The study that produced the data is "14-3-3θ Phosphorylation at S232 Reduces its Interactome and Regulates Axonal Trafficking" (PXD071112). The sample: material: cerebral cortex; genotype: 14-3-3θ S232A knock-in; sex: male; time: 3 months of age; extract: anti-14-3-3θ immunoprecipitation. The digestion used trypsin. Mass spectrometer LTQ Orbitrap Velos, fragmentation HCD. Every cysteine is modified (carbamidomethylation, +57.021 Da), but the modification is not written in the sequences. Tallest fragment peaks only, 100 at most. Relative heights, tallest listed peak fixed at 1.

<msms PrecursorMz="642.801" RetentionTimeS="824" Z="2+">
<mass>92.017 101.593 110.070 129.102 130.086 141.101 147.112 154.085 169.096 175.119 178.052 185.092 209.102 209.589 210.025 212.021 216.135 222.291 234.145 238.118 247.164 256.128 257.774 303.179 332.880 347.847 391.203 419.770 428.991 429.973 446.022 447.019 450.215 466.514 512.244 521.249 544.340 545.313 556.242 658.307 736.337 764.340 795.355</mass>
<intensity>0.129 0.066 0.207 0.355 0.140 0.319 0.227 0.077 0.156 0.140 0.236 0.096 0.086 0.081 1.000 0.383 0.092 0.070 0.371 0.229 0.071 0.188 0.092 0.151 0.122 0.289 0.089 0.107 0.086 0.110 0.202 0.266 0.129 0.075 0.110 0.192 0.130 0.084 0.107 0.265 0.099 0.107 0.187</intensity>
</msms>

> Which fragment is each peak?
immonium H 110.070
y1-H2O 129.102
y1-NH3 130.086
a2 141.101
y1 147.112
b2 169.096
y2-H2O 216.135
y2 234.145
b3-H2O 238.118
b3 256.128
y4 450.215
y5 521.249
internal-PSAYH 556.242
y6 658.307
a7 736.337
b7 764.340
y7 795.355

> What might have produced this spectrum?
- APSAYHHASESK (0.99)

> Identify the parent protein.
Protein bassoon (Bsn, O88737), residues 3720 to 3731.

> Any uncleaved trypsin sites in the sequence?
No site was missed.

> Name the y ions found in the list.
y1, y2, y4, y5, y6 and y7.